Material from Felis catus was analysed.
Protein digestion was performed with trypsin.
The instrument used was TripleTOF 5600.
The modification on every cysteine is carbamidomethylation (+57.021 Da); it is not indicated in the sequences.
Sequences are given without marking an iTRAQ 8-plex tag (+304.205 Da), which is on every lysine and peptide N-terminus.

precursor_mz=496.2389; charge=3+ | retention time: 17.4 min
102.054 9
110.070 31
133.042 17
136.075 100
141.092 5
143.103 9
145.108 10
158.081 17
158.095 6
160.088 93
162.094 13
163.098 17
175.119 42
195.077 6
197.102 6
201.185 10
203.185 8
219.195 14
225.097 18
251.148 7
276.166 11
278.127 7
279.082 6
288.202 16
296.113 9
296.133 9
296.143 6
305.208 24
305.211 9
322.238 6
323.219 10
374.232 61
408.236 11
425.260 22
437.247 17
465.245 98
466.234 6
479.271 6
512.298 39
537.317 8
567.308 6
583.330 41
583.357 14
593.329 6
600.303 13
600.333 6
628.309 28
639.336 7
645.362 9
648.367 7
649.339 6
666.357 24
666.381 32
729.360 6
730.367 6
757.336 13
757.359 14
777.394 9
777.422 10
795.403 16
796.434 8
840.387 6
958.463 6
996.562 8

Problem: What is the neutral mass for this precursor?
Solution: It comes to 1485.695 Da, via (m/z − 1.00728) × 3.

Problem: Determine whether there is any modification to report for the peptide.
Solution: Yes, namely oxidation on M4.

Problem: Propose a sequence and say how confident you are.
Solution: CYEM[+15.9949]ASHLR
Chance of being right: 0.99

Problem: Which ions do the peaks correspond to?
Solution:
- imm E, 102.054
- imm H, 110.070
- imm C(cam), 133.042
- imm Y, 136.075
- y1-NH3, 158.095
- y1, 175.119
- int. SH-CO, 197.102
- int. SH, 225.097
- int. HL, 251.148
- int. ASH-H2O, 278.127
- y2, 288.202
- int. ASH, 296.133
- tag ion, 305.211
- y3-NH3, 408.236
- y3, 425.260
- a1, 437.247
- b1, 465.245
- y4, 512.298
- y5, 583.330
- a2, 600.303
- b2, 628.309
- a3, 729.360
- y6, 730.367
- b3, 757.359
- b4-CH4SO, 840.387

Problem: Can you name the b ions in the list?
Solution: b1, b2 and b3.